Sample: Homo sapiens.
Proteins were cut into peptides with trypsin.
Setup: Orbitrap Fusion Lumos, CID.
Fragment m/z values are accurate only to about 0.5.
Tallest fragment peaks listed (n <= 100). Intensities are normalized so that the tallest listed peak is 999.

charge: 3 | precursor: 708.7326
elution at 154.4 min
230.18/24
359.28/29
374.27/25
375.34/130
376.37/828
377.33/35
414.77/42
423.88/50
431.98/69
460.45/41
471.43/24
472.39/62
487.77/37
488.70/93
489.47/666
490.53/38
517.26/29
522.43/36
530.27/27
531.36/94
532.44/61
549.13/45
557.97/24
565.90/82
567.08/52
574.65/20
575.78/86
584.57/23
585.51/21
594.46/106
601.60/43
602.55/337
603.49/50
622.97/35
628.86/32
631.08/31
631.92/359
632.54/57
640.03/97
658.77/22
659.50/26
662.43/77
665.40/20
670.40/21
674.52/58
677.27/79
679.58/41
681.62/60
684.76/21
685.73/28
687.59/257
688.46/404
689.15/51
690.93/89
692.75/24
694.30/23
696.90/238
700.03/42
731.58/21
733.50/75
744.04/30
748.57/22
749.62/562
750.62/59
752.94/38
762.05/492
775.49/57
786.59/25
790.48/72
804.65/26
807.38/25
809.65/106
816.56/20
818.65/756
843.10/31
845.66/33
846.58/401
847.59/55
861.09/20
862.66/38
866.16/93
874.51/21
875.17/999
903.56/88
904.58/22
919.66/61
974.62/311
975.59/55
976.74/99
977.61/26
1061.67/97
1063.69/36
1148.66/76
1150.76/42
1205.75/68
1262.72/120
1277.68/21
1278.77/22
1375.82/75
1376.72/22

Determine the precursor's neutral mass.
Applying (m/z − 1.00728) × 3 yields 2123.176 Da.

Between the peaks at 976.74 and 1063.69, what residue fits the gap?
gap=86.95; residue=serine (S); residue mass=87.03

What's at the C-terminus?
Lysine, symbol K.

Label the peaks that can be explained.
376.37 -> y1 +K[TMT6plex]; 489.47 -> y2 +L; 602.55 -> y3 +L; 749.62 -> y4 +M[Oxidation]; 375.34 -> y4^2+; 862.66 -> y5 +I; 919.66 -> y6 +G; 976.74 -> y7 +G; 488.70 -> y7^2+; 1063.69 -> y8 +S; 1150.76 -> y9 +S; 575.78 -> y9^2+; 1278.77 -> y10 +Q; 640.03 -> y10^2+; 696.90 -> y11^2+ +I; 359.28 -> b1 +[TMT6plex]-E; 733.50 -> b4 +IC[Carbamidomethyl]T; 846.58 -> b5 +I; 974.62 -> b6 +Q; 1061.67 -> b7 +S; 531.36 -> b7^2+; 1148.66 -> b8 +S; 1205.75 -> b9 +G; 1262.72 -> b10 +G; 631.92 -> b10^2+; 1375.82 -> b11 +I; 688.46 -> b11^2+; 762.05 -> b12^2+ +M[Oxidation]; 818.65 -> b13^2+ +L; 875.17 -> b14^2+ +L; 471.43 -> y2-H2O; 584.57 -> y3-H2O; 731.58 -> y4-H2O; 845.66 -> y5-NH3; 687.59 -> y11-H2O^2+; 565.90 -> b8-H2O^2+; 594.46 -> b9-H2O^2+; 809.65 -> b13-H2O^2+; 866.16 -> b14-H2O^2+; 377.33 -> y1 isotope; 490.53 -> y2 isotope; 750.62 -> y4 isotope; 847.59 -> b5 isotope; 975.59 -> b6 isotope; 977.61 -> y7 isotope; 1376.72 -> b11 isotope

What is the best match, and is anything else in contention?
- [TMT6plex]-EIC[Carbamidomethyl]TIQSSGGIM[Oxidation]LLK[TMT6plex] - 99%

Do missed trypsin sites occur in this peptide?
None were missed.

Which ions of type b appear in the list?
b1, b4, b5, b6, b7, b8, b9, b10, b11, b12, b13 and b14.

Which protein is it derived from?
Exosome complex component RRP45 (EXOSC9, Q06265), residues 230 to 244.

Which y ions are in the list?
y1, y2, y3, y4, y5, y6, y7, y8, y9, y10 and y11.